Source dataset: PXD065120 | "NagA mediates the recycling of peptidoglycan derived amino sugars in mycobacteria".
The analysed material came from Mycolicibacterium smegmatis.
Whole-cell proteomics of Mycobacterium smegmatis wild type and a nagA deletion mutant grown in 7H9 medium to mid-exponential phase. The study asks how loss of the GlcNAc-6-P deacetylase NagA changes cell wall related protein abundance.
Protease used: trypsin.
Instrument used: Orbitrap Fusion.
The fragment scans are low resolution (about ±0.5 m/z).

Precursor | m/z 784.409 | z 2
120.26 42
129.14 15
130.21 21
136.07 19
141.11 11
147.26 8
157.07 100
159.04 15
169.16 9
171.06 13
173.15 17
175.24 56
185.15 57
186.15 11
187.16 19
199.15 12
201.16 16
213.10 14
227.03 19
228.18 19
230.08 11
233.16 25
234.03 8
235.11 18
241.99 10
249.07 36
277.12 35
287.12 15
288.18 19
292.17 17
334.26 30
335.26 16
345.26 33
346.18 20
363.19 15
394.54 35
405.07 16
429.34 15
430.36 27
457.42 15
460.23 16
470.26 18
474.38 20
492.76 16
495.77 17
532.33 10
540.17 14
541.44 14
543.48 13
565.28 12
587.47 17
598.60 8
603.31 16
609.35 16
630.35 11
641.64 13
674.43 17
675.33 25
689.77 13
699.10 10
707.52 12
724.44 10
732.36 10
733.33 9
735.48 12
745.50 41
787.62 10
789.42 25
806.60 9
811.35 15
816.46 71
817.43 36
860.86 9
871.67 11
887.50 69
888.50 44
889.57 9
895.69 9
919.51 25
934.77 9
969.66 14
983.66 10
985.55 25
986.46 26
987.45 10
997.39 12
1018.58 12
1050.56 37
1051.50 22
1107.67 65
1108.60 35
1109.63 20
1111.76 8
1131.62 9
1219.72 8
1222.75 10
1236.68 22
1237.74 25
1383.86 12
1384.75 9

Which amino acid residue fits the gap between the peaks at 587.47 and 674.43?
Gap of 86.96 observed, consistent with residue mass 87.03 for serine (S).

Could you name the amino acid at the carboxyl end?
Arginine, i.e. R.

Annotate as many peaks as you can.
175.24	y1
288.18	y2
345.26	y3
474.38	y4
587.47	y5
674.43	y6
745.50	y7
816.46	y8
887.50	y9
1050.56	y10
1107.67	y11
1236.68	y12
1383.86	y13
185.15	b2
157.07	a2
724.44	a7
120.26	imm. F
136.07	imm. Y
817.43	y8 M+1
888.50	y9 M+1
1051.50	y10 M+1
1108.60	y11 M+1
1384.75	y13 M+1

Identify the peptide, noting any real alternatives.
AIFEGYAAASIEGIR
ID confidence: confident

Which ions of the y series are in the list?
y1, y2, y3, y4, y5, y6, y7, y8, y9, y10, y11, y12 and y13.

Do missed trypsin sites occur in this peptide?
The peptide contains none.

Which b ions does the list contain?
b2.